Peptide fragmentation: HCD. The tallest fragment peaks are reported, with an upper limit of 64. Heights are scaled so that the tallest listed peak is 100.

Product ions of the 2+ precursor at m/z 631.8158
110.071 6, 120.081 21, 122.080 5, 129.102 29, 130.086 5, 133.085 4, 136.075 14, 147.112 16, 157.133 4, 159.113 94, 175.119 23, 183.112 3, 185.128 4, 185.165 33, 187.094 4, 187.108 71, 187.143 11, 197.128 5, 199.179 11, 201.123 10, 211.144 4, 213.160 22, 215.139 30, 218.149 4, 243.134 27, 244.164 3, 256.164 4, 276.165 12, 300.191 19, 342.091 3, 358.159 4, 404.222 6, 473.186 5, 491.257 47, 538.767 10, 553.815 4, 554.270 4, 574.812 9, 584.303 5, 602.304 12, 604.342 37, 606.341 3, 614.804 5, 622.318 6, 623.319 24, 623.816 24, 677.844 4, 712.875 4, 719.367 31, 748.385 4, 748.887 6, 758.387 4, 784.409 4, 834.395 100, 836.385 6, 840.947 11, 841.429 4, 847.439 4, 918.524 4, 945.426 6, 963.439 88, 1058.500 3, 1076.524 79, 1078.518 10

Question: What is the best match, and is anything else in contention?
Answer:
1. SVLEDDLSQTR	0.99

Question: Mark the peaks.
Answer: 175.119 is y1; 276.165 is y2; 404.222 is y3; 491.257 is y4; 604.342 is y5; 719.367 is y6; 834.395 is y7; 963.439 is y8; 1076.524 is y9; 538.767 is y9++; 187.108 is b2; 300.191 is b3; 945.426 is y8-H2O; 1058.500 is y9-H2O; 159.113 is a2; 183.112 is internal-LS-H2O; 185.165 is internal-VL-CO; 201.123 is internal-LS; 213.160 is internal-VL; 215.139 is internal-LE-CO; 243.134 is internal-LE; 358.159 is internal-LED; 473.186 is internal-LEDD

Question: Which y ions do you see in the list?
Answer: y1, y2, y3, y4, y5, y6, y7, y8 and y9.

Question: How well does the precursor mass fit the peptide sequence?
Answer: Theoretical m/z = 631.8148, thus error = +1.6 ppm.

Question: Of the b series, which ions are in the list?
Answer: b2 and b3.

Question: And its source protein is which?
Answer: Nuclear distribution protein nudE-like 1 (NDEL1, Q9GZM8), residues 95 to 105.